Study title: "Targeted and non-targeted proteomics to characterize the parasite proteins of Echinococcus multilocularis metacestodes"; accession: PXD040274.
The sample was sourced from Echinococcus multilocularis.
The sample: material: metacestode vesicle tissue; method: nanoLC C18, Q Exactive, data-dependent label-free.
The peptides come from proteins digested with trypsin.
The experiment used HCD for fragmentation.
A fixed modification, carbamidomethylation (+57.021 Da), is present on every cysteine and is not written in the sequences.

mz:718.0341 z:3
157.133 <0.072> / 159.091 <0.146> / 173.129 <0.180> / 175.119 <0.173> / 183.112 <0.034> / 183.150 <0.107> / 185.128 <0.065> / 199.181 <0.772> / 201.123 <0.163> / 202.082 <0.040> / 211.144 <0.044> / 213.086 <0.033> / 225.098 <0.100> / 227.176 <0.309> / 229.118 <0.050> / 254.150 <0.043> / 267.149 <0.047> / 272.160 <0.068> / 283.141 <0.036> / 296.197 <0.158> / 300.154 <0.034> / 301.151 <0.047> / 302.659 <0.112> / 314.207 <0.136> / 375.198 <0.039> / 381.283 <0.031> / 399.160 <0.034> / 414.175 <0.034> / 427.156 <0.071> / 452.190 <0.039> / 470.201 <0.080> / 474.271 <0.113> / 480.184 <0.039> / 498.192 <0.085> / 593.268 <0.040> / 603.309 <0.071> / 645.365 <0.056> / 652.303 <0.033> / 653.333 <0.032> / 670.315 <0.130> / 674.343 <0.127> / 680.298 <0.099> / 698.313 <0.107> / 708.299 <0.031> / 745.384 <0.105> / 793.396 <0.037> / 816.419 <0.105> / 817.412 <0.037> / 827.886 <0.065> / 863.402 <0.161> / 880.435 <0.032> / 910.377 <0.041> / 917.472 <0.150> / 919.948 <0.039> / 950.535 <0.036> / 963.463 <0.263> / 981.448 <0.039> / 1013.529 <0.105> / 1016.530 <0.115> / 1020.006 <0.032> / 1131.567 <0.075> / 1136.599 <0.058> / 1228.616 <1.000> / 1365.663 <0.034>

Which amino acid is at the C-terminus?
R (arginine).

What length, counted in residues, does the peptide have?
Length: 21 residues.

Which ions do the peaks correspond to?
1228.62,y12
199.18,a2
227.18,b2
963.46,y19 2+
173.13,internal-LS-CO
175.12,y1
201.12,internal-LS
863.40,y17 2+
296.20,b3-H2O
917.47,y9
314.21,b3
674.34,y6
1016.53,y10
474.27,y4
816.42,y8
745.38,y7
225.10,internal-SH
1131.57,y11
157.13,internal-LA-CO
427.16,internal-SDSH
603.31,y5
272.16,internal-SLA
827.89,y16 2+
185.13,internal-LA
229.12,internal-EV
254.15,internal-SLA-H2O
919.95,y18 2+
375.20,y3
183.11,internal-LS-H2O
1365.66,y13
300.15,internal-AEV
213.09,internal-PD
1020.01,y20 2+

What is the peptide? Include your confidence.
LLSLASDSHPDVTAAAEVAER
Certainty: 0.99

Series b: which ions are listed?
b2 and b3.

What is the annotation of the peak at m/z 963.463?
The peak at m/z 963.463 is assigned to y19 2+, which represents the last 19 residues (SLASDSHPDVTAAAEVAER), charge 2+.

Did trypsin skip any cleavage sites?
No site was missed.